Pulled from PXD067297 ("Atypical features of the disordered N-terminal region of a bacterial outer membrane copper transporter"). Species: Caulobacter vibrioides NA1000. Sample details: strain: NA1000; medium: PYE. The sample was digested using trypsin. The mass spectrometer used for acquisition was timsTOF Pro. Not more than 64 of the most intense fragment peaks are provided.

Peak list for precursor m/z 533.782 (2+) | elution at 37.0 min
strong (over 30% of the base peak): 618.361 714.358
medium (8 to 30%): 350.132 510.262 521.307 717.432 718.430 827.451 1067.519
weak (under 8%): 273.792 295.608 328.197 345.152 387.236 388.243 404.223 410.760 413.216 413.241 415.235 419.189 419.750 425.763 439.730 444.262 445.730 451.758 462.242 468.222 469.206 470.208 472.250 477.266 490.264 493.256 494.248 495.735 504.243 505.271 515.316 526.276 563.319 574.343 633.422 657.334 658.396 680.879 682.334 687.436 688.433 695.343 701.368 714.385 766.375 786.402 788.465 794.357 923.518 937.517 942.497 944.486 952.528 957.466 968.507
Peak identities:
- y(5)+, 521.31
- y(6)+ +P, 618.36
- y(7)+ +V, 717.43
- y(9)+ +GY, 937.52
- b(3)+ +EGY, 350.13
- internal PGFL, 415.24
Leading candidate: EGYVPGFLGK - 0.90
Modified residues: none
Bonds covered: 4 of 9
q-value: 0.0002
Measured neutral mass: 1065.549 Da
Residues the ladder does not order: G2-Y3, G6-K10